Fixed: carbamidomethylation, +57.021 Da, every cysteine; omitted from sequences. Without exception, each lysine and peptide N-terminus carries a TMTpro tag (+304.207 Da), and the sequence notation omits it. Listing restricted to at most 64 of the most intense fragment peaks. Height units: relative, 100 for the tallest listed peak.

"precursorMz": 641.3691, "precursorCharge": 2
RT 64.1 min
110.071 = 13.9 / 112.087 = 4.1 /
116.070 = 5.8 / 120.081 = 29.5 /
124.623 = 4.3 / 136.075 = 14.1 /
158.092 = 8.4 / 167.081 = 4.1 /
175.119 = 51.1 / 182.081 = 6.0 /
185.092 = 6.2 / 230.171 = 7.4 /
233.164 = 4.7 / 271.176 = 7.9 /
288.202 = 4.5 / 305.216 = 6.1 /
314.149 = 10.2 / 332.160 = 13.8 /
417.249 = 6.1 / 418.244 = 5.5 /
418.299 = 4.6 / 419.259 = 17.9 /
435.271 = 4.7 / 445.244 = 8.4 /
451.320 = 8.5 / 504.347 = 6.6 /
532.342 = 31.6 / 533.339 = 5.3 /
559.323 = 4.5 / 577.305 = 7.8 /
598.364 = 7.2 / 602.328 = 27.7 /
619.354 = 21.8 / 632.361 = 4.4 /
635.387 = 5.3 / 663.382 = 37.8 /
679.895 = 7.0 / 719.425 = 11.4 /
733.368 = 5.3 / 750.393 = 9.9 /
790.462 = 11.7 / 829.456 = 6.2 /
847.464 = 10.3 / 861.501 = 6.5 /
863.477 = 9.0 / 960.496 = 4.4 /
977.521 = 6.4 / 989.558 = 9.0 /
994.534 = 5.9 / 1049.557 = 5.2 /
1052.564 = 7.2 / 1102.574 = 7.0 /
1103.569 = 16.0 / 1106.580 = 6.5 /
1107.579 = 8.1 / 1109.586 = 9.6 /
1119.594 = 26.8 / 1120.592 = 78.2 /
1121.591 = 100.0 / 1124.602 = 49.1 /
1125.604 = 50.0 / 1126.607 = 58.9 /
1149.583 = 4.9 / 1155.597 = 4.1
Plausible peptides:
1. NLMPSFIR (confidence 99%)
Theoretical neutral mass: 1280.7236 Da; Precursor mass error: +0.1 ppm; Matched intensity: 37%; Bond coverage: 6 of 7; Taxon: Homo sapiens; Order not shown by the fragments: P4-S5
Fragment matches: 112.09 -> imm(R-NH3), 120.08 -> imm(F), 158.09 -> y1-NH3+, 175.12 -> y1+, 271.18 -> y2-NH3+, 288.20 -> y2+, 305.22 -> tag ion, 314.15 -> int. PSF-H2O, 332.16 -> int. PSF, 418.24 -> y3-NH3+, 419.26 -> b1+, 435.27 -> y3+, 445.24 -> int. PSFI, 504.35 -> a2+, 532.34 -> b2+, 602.33 -> y5-NH3+, 619.35 -> y5+, 632.36 -> p-H2O++, 635.39 -> a3+, 663.38 -> b3+, 733.37 -> y6-NH3+, 750.39 -> y6+, 829.46 -> b5-H2O+, 847.46 -> b5+, 863.48 -> y7+, 994.53 -> b6+

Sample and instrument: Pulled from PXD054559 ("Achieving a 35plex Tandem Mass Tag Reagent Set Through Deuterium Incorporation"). The specimen is from Homo sapiens. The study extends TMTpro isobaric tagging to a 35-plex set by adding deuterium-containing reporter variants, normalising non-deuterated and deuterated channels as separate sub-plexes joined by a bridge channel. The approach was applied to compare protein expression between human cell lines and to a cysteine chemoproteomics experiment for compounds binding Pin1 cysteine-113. Sample details: material: cells. For digestion, trypsin was used. Fragmentation mode: HCD.